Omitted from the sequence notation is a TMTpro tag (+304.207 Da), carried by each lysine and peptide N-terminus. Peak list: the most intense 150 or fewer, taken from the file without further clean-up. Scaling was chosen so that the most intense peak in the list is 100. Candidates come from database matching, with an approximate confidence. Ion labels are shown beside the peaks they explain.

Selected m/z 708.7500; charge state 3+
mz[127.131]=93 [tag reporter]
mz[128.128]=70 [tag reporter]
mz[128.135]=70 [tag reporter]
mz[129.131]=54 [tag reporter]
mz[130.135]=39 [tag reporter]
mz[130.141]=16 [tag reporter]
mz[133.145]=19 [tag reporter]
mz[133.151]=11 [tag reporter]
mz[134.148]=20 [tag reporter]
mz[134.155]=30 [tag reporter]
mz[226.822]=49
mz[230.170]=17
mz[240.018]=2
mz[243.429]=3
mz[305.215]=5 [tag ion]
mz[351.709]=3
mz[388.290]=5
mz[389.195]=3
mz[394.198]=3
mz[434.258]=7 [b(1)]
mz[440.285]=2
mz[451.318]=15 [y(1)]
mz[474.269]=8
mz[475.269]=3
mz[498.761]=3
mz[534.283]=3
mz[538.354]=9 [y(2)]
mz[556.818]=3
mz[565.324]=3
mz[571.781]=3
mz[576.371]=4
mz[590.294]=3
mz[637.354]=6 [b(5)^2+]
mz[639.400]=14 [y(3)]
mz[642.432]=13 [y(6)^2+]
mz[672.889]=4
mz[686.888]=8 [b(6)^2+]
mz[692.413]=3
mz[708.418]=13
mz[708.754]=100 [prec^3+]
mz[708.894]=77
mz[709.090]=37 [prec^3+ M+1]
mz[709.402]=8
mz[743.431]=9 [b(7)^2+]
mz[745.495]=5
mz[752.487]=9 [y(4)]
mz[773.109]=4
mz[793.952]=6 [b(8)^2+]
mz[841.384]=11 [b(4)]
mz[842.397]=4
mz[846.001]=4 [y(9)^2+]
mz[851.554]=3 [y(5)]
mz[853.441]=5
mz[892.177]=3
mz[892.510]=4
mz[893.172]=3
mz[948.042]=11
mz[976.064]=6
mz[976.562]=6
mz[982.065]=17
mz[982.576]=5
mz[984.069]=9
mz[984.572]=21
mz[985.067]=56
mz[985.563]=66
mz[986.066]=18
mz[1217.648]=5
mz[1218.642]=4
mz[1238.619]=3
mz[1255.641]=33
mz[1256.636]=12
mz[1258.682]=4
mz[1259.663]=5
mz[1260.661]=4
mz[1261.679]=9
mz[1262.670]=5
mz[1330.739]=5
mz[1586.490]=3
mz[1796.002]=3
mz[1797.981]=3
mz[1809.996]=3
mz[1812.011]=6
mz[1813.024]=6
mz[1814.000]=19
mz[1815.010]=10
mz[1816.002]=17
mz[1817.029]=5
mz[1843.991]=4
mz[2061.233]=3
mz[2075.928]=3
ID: EYEDKVLTSK (very high, 99%)
Modifications: only the fixed ones; Molecular formula: C77[13C]21H161N15[15N]6O29; Monoisotopic mass: 2123.2296 Da; Mass error: -0.7 ppm; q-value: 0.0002; Measured neutral mass: 2123.228 Da

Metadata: The digestion used trypsin. Instrument | Orbitrap Fusion Lumos.